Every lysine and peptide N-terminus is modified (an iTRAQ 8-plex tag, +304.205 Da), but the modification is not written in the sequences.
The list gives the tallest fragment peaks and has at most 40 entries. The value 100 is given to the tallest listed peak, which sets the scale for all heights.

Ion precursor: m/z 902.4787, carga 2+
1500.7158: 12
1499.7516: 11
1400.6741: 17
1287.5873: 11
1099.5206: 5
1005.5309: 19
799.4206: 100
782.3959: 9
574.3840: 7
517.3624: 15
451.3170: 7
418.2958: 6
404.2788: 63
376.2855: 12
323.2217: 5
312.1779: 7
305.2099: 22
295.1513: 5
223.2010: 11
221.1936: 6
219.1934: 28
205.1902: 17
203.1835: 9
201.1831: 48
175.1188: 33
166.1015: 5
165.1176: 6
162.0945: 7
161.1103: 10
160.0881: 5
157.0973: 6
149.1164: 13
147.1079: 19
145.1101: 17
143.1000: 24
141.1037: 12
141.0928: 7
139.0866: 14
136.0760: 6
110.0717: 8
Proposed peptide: VLGMANDPNYLHR [confident]
Modifications: only the fixed ones
Mass error: +1.3 ppm
Intensity explained: 53%
Bonds covered: 7 of 12
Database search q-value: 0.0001
Observed mass: 1802.943 Da
What each peak is:
ion	m/z
y_1	175.1188
y_2	312.1779
y_6	799.4206
y_9	1099.5206
y_11	1287.5873
y_12	1400.6741
b_1	404.2788
b_2	517.3624
b_3	574.3840
b_7	1005.5309
y_2-17	295.1513
y_6-17	782.3959
a_1	376.2855
imm. H	110.0717
imm. Y	136.0760
intact tag	305.2099

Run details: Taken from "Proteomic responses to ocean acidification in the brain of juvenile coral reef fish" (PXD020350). The sample was prepared from Acanthochromis polyacanthus. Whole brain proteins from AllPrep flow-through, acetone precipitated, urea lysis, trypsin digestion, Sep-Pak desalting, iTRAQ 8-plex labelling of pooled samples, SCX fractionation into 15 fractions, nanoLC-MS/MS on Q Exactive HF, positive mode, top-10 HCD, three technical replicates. The proteins were cleaved with trypsin. Instrument: Q Exactive HF.